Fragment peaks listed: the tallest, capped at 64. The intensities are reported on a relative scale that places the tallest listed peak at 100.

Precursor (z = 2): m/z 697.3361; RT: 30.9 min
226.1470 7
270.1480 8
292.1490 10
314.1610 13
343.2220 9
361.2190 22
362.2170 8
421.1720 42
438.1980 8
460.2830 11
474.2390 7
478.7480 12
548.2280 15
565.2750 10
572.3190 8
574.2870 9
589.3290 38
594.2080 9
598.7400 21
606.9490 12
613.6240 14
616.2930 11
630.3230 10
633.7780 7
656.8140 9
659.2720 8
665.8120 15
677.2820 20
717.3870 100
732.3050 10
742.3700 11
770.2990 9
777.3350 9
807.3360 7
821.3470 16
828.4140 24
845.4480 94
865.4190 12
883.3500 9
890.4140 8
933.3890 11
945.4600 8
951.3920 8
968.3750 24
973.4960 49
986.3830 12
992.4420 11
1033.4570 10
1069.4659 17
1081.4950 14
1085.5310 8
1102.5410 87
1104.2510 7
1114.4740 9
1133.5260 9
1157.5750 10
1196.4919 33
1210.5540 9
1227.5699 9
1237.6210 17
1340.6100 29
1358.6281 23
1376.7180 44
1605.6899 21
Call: TW(+3.99)EQQQEVVSR
ID confidence: good, 90%
Modifications: oxidation to kynurenine on W2
Precursor mass error: -4.1 ppm
Bond coverage: 7 of 10
Residues the ladder does not order: T1-W2, V9-R11
Ions assigned: 361.22 y3, 460.28 y4, 589.33 y5, 717.39 y6, 845.45 y7, 973.50 y8, 1102.54 y9, 421.17 b3, 677.28 b5, 1033.46 b8, 828.41 y7-NH3, 478.75 y8-NH3++, 1085.53 y9-NH3, 659.27 b5-H2O

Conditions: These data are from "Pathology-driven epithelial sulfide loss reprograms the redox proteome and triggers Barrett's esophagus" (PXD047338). Sample from Homo sapiens. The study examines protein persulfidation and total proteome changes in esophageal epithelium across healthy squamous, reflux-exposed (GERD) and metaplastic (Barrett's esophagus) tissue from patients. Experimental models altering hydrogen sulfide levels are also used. Sample details: material: esophageal biopsy. Protease: trypsin. Spectra were acquired on timsTOF Pro 2.